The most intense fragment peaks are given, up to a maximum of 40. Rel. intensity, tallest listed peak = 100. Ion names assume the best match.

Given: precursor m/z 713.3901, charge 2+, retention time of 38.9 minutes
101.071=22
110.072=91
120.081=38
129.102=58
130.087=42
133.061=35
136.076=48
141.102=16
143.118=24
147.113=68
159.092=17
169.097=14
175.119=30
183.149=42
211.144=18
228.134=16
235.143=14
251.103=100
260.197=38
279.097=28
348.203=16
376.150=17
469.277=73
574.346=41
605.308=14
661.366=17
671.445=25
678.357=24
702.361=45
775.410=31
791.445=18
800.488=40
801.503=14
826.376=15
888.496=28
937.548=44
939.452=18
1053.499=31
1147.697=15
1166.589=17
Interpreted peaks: 147.11 (y1 +K), 260.20 (y2 +L), 671.45 (y6), 800.49 (y7 +E), 937.55 (y8 +H), 469.28 (y8^2), 574.35 (y10^2 +PL), 279.10 (b2 +DY), 376.15 (b3 +P), 826.38 (b7), 939.45 (b8 +L), 1053.50 (b9 +N), 1166.59 (b10 +L), 129.10 (y1-18), 130.09 (y1-17), 251.10 (a2), 183.15 (int(PL-28)), 211.14 (int(PL)), 228.13 (int(LN)), 348.20 (int(PLH)), 661.37 (int(PLHEAL)), 110.07 (Imm-H), 136.08 (Imm-Y)
First choice: DYPLHEALNLLK
Estimated confidence: 99%
PTMs: none
Chemical formula: C66H104N16O19
Calculated monoisotopic mass: 1424.7664 Da
Backbone bonds with an ion: 10 of 11
Neutral mass: 1424.766 Da

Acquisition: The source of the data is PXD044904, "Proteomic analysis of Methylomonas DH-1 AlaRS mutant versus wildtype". The biological material was derived from Methylomonas sp. Cell lysate proteins (100 µg) in TEAB reduced with DTT, alkylated with IAA, trypsin-digested, desalted on Oasis HLB; nanoLC on PepMap C18 50 cm, 130 min gradient; Q Exactive Plus positive mode, data-dependent top 12. Peptides were produced with trypsin as the protease. Which instrument and fragmentation? Q Exactive Plus and HCD.